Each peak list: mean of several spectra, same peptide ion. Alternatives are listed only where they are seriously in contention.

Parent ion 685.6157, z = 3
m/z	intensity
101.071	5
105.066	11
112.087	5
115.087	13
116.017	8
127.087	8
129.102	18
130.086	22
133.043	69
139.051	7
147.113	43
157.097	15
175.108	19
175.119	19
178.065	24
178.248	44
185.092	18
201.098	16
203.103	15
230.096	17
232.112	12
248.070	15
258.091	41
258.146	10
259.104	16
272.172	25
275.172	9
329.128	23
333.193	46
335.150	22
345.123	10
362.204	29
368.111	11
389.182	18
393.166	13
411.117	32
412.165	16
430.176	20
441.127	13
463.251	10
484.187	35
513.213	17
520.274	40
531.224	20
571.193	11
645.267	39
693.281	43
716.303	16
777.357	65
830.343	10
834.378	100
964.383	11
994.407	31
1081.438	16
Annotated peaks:
- 147.113: y1+
- 275.172: y2+
- 362.204: y3+
- 463.251: y4+
- 520.274: y5+
- 777.357: y7+
- 389.182: y7++
- 834.378: y8+
- 994.407: y9+
- 1081.438: y10+
- 258.091: b2+
- 329.128: b3+
- 430.176: b4+
- 531.224: b5+
- 645.267: b6+
- 716.303: b7+
- 129.102: y1-H2O+
- 130.086: y1-NH3+
- 258.146: y2-NH3+
- 412.165: b4-H2O+
- 513.213: b5-H2O+
- 230.096: a2+
- 175.108: int TT-CO
- 185.092: int TT-H2O
- 203.103: int TT
- 248.070: int SC[+57.0215]
- 259.104: int SGN
- 101.071: Q immonium
- 133.043: C(cam) immonium
Proposed peptide: PC[+57.0215]ATTNASGNSC[+57.0215]GPC[+57.0215]GTSQK - very strong
Modified residues: carbamidomethylation on C2, carbamidomethylation on C12 and carbamidomethylation on C15 | Chemical formula: C77H127N27O33S3 | Calculated mass: 2053.8252 Da | Backbone bonds with an ion: 15 of 19 | Protein: Keratin, type I cuticular Ha4 (KRT34, O76011) | Position in protein: 371-390 | Taxon: Homo sapiens | Residues whose order the peaks leave open: P1-C2, S8-N10, P14-C15

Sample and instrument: The sample comes from Homo sapiens. MS2 fragmentation method: HCD.